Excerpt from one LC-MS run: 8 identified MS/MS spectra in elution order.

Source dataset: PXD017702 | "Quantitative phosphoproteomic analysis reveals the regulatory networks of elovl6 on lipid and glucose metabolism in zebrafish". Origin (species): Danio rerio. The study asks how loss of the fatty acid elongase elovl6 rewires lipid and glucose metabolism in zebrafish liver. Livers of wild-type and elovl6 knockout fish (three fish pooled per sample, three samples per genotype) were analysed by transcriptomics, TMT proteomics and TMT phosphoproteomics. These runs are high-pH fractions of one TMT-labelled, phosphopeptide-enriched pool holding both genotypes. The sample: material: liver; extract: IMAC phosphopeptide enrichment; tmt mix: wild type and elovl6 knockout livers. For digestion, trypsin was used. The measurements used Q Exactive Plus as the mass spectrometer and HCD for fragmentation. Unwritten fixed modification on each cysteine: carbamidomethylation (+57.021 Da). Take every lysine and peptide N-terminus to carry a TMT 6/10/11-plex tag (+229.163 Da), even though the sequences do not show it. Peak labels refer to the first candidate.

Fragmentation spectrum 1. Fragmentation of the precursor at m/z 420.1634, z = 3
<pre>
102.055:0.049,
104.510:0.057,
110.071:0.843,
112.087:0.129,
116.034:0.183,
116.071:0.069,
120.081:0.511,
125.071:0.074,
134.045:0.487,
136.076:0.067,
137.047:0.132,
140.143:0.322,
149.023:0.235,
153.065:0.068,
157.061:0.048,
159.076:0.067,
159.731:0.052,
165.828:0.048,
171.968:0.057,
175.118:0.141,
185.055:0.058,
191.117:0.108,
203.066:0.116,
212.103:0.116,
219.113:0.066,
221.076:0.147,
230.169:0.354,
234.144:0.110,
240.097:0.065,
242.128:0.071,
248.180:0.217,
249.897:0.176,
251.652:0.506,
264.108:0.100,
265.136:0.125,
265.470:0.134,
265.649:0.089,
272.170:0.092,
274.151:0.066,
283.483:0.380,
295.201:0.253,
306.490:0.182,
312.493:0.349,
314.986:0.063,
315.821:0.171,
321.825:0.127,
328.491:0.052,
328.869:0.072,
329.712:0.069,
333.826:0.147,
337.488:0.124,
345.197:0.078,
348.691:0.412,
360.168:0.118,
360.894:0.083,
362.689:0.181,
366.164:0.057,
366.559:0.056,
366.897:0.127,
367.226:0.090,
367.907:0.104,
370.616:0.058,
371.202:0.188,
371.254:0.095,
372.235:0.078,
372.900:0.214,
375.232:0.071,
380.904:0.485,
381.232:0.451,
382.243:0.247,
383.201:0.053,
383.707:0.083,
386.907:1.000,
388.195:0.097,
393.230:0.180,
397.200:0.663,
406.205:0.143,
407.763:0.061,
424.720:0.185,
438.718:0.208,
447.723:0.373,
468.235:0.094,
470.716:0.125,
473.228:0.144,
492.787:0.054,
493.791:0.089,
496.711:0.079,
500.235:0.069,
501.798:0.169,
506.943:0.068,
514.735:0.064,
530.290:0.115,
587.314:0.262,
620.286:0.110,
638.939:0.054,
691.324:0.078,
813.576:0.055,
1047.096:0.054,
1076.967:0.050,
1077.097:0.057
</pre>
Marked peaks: 134.045 y1; 221.076 y2; 393.230 b1; 530.290 b2; 265.649 b2(2+); 587.314 b3; 362.689 b4(2+); 116.034 y1-18; 203.066 y2-18; 397.200 b5-98(2+); 470.716 b6-98(2+); 110.071 imm(H); 136.076 imm(Y); 230.169 intact tag
Interpretation: YHGHS[Phospho]M[Oxidation]SD
Confidence: 0.99
Share of listed intensity explained: 23%
Bond coverage: 6 of 7
Precursor neutral mass: 1257.468 Da
Order not fixed by the main ion series: S5-M6

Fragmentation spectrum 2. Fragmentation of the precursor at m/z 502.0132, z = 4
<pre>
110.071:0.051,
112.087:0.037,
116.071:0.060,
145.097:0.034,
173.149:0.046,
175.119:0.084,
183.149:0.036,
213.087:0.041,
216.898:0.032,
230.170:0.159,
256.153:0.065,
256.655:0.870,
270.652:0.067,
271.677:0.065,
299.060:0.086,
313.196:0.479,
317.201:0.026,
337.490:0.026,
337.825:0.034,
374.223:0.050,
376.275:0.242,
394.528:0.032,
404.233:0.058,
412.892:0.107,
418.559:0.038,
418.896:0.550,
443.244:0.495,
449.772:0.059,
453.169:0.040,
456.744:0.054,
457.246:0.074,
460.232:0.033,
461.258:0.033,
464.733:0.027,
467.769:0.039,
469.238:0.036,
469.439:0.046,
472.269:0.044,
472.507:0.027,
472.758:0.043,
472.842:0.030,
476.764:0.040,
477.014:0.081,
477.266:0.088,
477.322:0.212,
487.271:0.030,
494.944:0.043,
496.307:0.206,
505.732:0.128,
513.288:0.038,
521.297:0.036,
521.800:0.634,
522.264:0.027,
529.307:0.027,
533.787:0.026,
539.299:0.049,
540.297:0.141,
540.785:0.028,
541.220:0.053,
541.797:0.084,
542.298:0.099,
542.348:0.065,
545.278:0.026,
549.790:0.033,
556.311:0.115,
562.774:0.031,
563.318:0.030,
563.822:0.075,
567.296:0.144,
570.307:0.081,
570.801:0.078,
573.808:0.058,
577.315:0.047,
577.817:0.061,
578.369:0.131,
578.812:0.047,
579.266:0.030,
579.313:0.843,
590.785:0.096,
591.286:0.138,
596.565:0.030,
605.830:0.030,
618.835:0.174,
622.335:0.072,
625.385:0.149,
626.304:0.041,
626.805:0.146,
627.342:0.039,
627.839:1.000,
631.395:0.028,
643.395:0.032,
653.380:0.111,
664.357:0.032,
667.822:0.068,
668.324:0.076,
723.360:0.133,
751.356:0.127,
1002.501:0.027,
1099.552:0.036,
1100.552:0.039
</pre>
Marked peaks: 175.119 y1; 449.772 y5(2+); 521.800 y7(2+); 579.313 y8(2+); 627.839 y9(2+); 418.896 y9(3+); 317.201 b1; 374.223 b2; 541.220 b3; 751.356 b5; 513.288 y7-17(2+); 570.307 y8-18(2+); 570.801 y8-17(2+); 618.835 y9-18(2+); 443.244 b3-98; 540.297 b4-98; 653.380 b5-98; 723.360 a5; 213.087 internal PN[Deamidated]; 110.071 imm(H); 112.087 imm(R-17); 230.170 intact tag
Interpretation: SGS[Phospho]PLPN[Deamidated]GSHQTKR
Confidence: 0.90
Share of listed intensity explained: 45%
Bond coverage: 8 of 13
Precursor neutral mass: 2004.024 Da
Order not fixed by the main ion series: P4-L5, G8-S9, H10-K13

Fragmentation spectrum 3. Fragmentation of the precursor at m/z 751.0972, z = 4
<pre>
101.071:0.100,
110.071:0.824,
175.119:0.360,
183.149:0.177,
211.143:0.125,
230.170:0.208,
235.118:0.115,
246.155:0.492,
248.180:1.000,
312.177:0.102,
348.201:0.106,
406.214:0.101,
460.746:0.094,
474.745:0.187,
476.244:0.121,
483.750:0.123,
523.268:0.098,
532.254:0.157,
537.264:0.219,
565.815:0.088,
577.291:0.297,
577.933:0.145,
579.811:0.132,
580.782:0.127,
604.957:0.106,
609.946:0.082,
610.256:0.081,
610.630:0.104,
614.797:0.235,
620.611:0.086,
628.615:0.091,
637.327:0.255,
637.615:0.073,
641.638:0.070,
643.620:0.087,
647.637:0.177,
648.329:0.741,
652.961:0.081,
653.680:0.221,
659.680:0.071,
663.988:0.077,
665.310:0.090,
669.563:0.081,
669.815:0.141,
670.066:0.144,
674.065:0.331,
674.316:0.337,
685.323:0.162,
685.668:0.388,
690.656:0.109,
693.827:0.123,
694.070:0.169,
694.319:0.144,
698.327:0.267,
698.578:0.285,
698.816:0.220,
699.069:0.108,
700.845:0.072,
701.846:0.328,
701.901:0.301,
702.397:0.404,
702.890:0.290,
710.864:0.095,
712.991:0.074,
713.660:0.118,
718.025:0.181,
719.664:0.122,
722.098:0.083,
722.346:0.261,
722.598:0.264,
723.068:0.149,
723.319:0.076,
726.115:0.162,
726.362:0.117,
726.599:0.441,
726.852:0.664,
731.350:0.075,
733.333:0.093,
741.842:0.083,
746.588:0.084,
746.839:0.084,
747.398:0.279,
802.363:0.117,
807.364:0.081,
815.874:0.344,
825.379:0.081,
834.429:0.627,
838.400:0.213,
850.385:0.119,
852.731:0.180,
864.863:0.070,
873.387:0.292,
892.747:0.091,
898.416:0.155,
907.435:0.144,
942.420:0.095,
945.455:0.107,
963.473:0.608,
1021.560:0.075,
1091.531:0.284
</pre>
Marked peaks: 175.119 y1; 246.155 y2; 476.244 y4; 577.291 y5; 648.329 y6; 747.398 y7; 834.429 y8; 963.473 y9; 1091.531 y10; 614.797 y11(2+); 864.863 y15(2+); 1021.560 b8; 579.811 b9(2+); 637.327 b10(2+); 637.615 b15(3+); 723.319 b17(3+); 945.455 y9-18; 537.264 y10-18(2+); 815.874 y15-98(2+); 873.387 y16-98(2+); 838.400 b14-98(2+); 726.599 precursor-98(4+); 746.588 precursor-18(4+); 746.839 precursor-17(4+); 101.071 imm(Q); 110.071 imm(H); 230.170 intact tag; 726.852 precursor-98(4+) 13C
Interpretation: LPHTSAGQHN[Deamidated]GS[Phospho]FEHQESVATTEAR
Confidence: 0.90
Share of listed intensity explained: 42%
Bond coverage: 13 of 24
Precursor neutral mass: 3000.360 Da
Order not fixed by the main ion series: L1-Q8, G11-E14, T22-E23

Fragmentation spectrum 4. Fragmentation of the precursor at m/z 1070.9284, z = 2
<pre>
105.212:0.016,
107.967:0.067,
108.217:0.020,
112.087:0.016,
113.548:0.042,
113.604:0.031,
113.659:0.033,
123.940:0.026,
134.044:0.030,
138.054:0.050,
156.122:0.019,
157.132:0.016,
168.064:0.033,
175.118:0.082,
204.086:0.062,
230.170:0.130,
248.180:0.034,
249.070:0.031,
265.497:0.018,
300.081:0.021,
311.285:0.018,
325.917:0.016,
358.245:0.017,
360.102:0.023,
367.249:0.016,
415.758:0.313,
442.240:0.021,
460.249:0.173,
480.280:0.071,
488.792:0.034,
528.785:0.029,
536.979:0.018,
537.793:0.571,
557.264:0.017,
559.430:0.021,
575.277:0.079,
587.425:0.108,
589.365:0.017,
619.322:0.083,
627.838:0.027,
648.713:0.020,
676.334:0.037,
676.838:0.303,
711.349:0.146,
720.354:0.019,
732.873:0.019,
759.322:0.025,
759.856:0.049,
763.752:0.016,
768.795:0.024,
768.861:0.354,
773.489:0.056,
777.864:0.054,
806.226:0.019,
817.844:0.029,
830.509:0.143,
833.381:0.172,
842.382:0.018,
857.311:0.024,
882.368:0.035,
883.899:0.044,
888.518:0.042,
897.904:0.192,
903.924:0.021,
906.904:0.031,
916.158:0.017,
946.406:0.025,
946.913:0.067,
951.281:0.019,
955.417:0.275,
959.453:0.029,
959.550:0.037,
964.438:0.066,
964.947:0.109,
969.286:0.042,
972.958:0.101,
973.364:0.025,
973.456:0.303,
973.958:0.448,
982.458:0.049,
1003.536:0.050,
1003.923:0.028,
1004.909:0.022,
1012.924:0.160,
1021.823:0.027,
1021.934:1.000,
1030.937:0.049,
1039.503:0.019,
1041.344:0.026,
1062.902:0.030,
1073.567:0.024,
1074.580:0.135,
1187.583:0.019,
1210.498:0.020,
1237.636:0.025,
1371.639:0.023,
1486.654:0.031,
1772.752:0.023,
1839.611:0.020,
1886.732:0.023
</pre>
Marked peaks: 134.044 y1; 249.070 y2; 587.425 b1; 830.509 b3; 959.550 b4; 1074.580 b5; 1237.636 b6; 619.322 b6(2+); 676.838 b7(2+); 817.844 b9(2+); 882.368 b10(2+); 360.102 y3-18; 806.226 y7-98; 969.286 y8-98; 711.349 b8-98(2+); 768.861 b9-98(2+); 833.381 b10-98(2+); 897.904 b11-98(2+); 955.417 b12-98(2+); 559.430 a1; 1021.934 precursor-98(2+); 230.170 intact tag
Interpretation: KQDEDYDS[Phospho]DEEDD
Confidence: 0.99
Share of listed intensity explained: 43%
Bond coverage: 10 of 12
Precursor neutral mass: 2139.842 Da
Order not fixed by the main ion series: Q2-D3, S8-D9

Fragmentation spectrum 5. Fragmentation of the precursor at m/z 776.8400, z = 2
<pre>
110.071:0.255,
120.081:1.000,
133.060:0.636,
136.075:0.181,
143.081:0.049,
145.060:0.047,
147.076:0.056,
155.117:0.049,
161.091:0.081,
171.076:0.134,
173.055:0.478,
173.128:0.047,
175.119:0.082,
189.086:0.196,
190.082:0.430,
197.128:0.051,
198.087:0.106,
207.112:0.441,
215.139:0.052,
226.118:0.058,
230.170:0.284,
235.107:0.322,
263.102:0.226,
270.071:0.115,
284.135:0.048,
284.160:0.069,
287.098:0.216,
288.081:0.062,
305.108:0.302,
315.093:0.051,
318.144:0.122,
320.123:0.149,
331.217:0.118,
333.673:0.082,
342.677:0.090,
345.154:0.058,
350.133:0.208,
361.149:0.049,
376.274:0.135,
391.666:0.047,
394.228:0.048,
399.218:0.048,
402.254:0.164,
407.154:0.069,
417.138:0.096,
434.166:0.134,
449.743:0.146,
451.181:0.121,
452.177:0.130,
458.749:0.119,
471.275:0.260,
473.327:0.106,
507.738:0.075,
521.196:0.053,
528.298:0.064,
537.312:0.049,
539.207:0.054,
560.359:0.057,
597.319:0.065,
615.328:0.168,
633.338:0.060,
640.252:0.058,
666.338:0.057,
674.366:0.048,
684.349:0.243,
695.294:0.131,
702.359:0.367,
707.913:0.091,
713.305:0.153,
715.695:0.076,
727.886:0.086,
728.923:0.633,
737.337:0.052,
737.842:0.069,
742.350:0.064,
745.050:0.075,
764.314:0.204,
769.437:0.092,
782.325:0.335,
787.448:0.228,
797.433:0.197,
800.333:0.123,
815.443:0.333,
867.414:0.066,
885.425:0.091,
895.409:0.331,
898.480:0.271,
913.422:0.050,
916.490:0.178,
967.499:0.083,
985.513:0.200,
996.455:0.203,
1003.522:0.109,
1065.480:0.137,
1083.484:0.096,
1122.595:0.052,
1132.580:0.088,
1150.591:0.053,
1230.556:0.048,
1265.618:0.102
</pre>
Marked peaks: 133.060 y1; 190.082 y2; 305.108 y3; 452.177 y4; 539.207 y5; 640.252 y6; 331.217 b1; 402.254 b2; 713.305 b5; 800.333 b6; 913.422 b7; 173.055 y2-17; 287.098 y3-18; 288.081 y3-17; 434.166 y4-18; 521.196 y5-18; 471.275 b3-98; 528.298 b4-98; 615.328 b5-98; 695.294 b5-18; 702.359 b6-98; 782.325 b6-18; 815.443 b7-98; 895.409 b7-18; 916.490 b8-98; 996.455 b8-18; 1003.522 b9-98; 1083.484 b9-18; 1150.591 b10-98; 1230.556 b10-18; 1265.618 b11-98; 885.425 a7; 145.060 internal GS; 161.091 internal TS-28; 171.076 internal TS-18; 189.086 internal TS; 197.128 internal IT-18; 207.112 internal SF-28; 215.139 internal IT; 235.107 internal SF; 263.102 internal FD; 320.123 internal FDG; 350.133 internal SFD; 407.154 internal SFDG; 451.181 internal TSFD; 120.081 imm(F); 230.170 intact tag
Interpretation: TAS[Phospho]GSSITSFDGN
Confidence: 0.99
Share of listed intensity explained: 62%
Bond coverage: 10 of 12
Precursor neutral mass: 1551.665 Da
Order not fixed by the main ion series: S3-S5

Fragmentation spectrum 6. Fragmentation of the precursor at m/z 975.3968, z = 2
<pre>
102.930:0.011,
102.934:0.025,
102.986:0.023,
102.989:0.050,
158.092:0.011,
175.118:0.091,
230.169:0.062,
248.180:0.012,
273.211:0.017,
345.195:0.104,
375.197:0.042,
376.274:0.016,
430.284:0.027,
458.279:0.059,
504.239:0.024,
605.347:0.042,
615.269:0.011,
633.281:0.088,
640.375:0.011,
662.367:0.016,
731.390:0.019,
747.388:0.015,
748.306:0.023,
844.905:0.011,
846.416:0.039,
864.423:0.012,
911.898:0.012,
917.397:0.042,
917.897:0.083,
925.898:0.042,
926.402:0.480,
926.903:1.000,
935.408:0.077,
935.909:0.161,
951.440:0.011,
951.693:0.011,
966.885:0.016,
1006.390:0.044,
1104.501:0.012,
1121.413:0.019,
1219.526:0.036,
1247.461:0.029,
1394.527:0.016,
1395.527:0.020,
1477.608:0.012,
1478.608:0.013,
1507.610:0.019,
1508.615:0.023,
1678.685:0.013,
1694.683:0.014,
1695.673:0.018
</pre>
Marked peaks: 175.118 y1; 375.197 y3; 504.239 y4; 633.281 y5; 748.306 y6; 1006.390 y8; 1121.413 y9; 345.195 b1; 458.279 b2; 605.347 b3; 662.367 b4; 158.092 y1-17; 615.269 y5-18; 1247.461 y11-98; 1394.527 y12-98; 1507.610 y13-98; 731.390 b5-98; 846.416 b6-98; 1104.501 b8-98; 1219.526 b9-98; 1477.608 b11-98; 430.284 a2; 926.402 precursor-98(2+); 966.885 precursor-17(2+); 230.169 intact tag; 926.903 precursor-98(2+) 13C; 1395.527 y12-98 13C; 1478.608 b11-98 13C; 1508.615 y13-98 13C
Interpretation: DLFGS[Phospho]DEEDEEAER
Confidence: 0.99
Share of listed intensity explained: 78%
Bond coverage: 11 of 13
Precursor neutral mass: 1948.779 Da
Order not fixed by the main ion series: A12-E13

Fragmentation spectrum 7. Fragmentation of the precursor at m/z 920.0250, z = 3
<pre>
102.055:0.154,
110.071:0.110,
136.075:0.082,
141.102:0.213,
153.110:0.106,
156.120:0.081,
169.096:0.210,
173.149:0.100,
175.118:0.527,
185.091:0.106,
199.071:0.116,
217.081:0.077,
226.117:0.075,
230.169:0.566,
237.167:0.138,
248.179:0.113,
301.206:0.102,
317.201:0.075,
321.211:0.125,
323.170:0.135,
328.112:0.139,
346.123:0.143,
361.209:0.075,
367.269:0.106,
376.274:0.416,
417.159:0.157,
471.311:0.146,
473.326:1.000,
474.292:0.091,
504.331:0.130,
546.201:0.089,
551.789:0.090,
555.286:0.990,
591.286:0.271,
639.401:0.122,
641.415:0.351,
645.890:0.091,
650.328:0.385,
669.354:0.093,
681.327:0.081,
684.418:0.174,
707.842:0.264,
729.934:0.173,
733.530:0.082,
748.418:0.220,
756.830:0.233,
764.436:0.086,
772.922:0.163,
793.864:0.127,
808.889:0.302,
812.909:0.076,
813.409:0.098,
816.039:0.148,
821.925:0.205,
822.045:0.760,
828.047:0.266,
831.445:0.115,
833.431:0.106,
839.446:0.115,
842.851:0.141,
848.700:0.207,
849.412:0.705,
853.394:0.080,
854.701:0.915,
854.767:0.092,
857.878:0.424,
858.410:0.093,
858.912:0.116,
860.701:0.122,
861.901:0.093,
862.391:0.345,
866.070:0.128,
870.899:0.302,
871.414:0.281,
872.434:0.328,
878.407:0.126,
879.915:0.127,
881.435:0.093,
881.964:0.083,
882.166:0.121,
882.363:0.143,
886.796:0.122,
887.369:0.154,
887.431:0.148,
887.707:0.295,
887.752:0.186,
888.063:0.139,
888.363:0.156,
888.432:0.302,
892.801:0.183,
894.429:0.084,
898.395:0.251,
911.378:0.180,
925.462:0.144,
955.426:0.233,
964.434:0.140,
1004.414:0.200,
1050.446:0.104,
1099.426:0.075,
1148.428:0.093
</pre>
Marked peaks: 175.118 y1; 555.286 y5; 361.209 b1; 474.292 b2; 831.445 b5; 551.789 b7(2+); 756.830 b10(2+); 842.851 b12(2+); 681.327 y7-98; 1148.428 y11-98; 650.328 b9-98(2+); 707.842 b10-98(2+); 793.864 b12-98(2+); 887.369 precursor-98(3+); 102.055 imm(E); 230.169 intact tag; 887.707 precursor-98(3+) 13C
Interpretation: MLVEEDRNT[Phospho]DGDS[Phospho]QGS[Phospho]PGPER
Confidence: 0.98
Share of listed intensity explained: 22%
Bond coverage: 8 of 20
Precursor neutral mass: 2757.053 Da
Order not fixed by the main ion series: V3-E5, D6-R7, N8-D10, G11-D12, S13-S16, P17-E20

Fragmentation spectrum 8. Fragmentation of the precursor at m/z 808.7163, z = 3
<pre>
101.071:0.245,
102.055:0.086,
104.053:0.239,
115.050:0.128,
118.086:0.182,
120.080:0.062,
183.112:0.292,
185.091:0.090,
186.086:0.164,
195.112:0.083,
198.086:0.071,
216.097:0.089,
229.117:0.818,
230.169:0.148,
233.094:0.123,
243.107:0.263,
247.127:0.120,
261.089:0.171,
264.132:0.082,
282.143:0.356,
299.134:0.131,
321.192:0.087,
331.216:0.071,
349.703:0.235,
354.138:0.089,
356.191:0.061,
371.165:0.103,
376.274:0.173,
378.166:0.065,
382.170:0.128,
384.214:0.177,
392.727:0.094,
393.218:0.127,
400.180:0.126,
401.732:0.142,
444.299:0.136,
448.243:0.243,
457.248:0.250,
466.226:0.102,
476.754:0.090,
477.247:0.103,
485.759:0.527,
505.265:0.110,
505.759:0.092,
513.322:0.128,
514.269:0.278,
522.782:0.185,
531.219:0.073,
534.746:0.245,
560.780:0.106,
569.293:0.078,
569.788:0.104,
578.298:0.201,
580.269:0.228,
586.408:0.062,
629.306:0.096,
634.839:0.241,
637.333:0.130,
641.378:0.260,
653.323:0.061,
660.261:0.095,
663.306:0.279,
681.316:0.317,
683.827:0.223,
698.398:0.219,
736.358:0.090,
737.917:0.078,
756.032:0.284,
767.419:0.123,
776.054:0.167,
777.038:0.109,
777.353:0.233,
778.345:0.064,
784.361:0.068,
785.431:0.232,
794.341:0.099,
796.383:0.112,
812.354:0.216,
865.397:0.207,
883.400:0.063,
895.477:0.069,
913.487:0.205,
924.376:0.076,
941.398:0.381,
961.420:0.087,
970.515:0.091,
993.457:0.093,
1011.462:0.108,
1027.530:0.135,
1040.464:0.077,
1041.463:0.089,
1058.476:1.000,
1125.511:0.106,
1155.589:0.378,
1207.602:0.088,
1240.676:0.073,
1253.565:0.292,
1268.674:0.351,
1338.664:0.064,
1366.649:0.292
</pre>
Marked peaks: 118.086 y1; 247.127 y2; 378.166 y3; 961.420 y9; 1058.476 y10; 331.216 b1; 444.299 b2; 796.383 b5; 883.400 b6; 1011.462 b7; 1125.511 b9; 1253.565 b10; 1366.649 b11; 229.117 y2-18; 1040.464 y10-18; 1041.463 y10-17; 513.322 b3-98; 641.378 b4-98; 698.398 b5-98; 785.431 b6-98; 865.397 b6-18; 913.487 b7-98; 993.457 b7-18; 970.515 b8-98; 1027.530 b9-98; 1155.589 b10-98; 1268.674 b11-98; 776.054 precursor-98(3+); 243.107 internal QGG; 264.132 internal PPS-18; 282.143 internal PPS; 299.134 internal PSN; 356.191 internal GGQL; 371.165 internal QGGQ; 400.180 internal PSNT; 466.226 internal PPSPS; 531.219 internal PSNTM; 580.269 internal PPSPSN; 660.261 internal PSNTME; 101.071 imm(Q); 102.055 imm(E); 104.053 imm(M); 230.169 intact tag
Interpretation: TLS[Phospho]QGSQGGQLPPSPSNTMEV
Confidence: 0.99
Share of listed intensity explained: 49%
Bond coverage: 12 of 20
Precursor neutral mass: 2423.127 Da
Order not fixed by the main ion series: S3-G5, P13-T18